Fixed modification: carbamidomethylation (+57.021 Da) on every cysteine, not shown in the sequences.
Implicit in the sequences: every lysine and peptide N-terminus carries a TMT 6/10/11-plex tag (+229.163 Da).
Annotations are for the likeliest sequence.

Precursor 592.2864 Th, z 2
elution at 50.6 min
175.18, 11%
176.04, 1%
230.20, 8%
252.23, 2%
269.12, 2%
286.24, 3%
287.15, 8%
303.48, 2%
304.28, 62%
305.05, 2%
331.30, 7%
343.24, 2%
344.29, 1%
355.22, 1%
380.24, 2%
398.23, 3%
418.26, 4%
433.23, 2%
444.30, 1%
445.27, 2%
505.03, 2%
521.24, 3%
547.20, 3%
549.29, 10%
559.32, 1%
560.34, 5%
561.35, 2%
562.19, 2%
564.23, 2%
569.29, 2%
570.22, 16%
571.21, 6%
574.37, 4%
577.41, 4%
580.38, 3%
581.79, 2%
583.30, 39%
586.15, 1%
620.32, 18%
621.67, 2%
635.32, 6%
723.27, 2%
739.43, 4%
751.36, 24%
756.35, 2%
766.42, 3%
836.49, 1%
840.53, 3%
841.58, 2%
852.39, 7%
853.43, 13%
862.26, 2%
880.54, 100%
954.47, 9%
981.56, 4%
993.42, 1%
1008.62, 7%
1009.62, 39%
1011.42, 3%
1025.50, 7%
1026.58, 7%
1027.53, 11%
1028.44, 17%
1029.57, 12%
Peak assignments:
175.18 → y1+ +R
304.28 → y2+ +E
433.23 → y3+ +E
564.23 → y4+ +M
635.32 → y5+ +A
766.42 → y6+ +M
853.43 → y7+ +S
331.30 → b1+ +T
418.26 → b2+ +S
549.29 → b3+ +M
620.32 → b4+ +A
751.36 → b5+ +M
880.54 → b6+ +E
1009.62 → b7+ +E
286.24 → y2-H2O+
287.15 → y2-NH3+
547.20 → y4-NH3+
303.48 → a1+
521.24 → a3+
981.56 → a7+
583.30 → precursor-H2O++
Potential peptides:
  TSMAMEER, probability 99%
PTMs: only the fixed ones; Chemical formula: C44[13C]4H83N12[15N]O17S2; Monoisotopic mass: 1182.5576 Da; Intensity explained: 67%; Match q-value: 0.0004; From protein: Stress-induced-phosphoprotein 1 (PAPYR_2912, A0ABQ8UND4); Order taken from the database: none

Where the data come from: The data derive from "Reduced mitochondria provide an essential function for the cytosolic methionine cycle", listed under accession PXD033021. The analysed material came from Paratrimastix pyriformis. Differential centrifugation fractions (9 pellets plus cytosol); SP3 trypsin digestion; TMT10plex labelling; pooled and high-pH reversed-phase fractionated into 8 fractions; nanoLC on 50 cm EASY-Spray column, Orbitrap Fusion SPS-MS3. Experimental condition: material: cells; tmt channels: differential centrifugation subcellular fractions (LOPIT). Digestion of the proteins employed trypsin. Mass spectrometer Orbitrap Fusion, fragmentation CID. Fragment m/z values are accurate only to about 0.5.